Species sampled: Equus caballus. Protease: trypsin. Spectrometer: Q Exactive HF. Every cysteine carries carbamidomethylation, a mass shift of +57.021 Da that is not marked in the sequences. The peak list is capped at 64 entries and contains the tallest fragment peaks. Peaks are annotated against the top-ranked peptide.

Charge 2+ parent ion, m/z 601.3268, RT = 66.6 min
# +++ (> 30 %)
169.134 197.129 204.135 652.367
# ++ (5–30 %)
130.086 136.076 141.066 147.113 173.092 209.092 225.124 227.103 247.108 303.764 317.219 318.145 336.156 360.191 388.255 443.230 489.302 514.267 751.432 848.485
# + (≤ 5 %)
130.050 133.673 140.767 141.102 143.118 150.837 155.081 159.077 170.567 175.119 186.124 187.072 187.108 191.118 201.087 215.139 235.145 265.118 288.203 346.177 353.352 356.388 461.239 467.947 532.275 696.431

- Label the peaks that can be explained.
  130.086 = y(1)-NH3, 136.076 = Imm-Y, 147.113 = y(1), 155.081 = int. TA-H2O, 173.092 = int. TA, 186.124 = y(2)-H2O, 187.108 = y(2)-NH3, 197.129 = a(2), 204.135 = y(2), 209.092 = int. EP-H2O, 225.124 = b(2), 227.103 = int. EP, 247.108 = int. YT-H2O, 265.118 = int. YT, 317.219 = y(3), 336.156 = b(3)-H2O, 360.191 = int. PVY, 388.255 = y(4), 461.239 = int. PVYT, 489.302 = y(5), 532.275 = b(5)-H2O, 652.367 = y(6), 751.432 = y(7), 848.485 = y(8)

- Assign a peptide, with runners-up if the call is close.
  [Gln->pyro-Glu]-QLEPVYTALGK
Estimated probability: 99%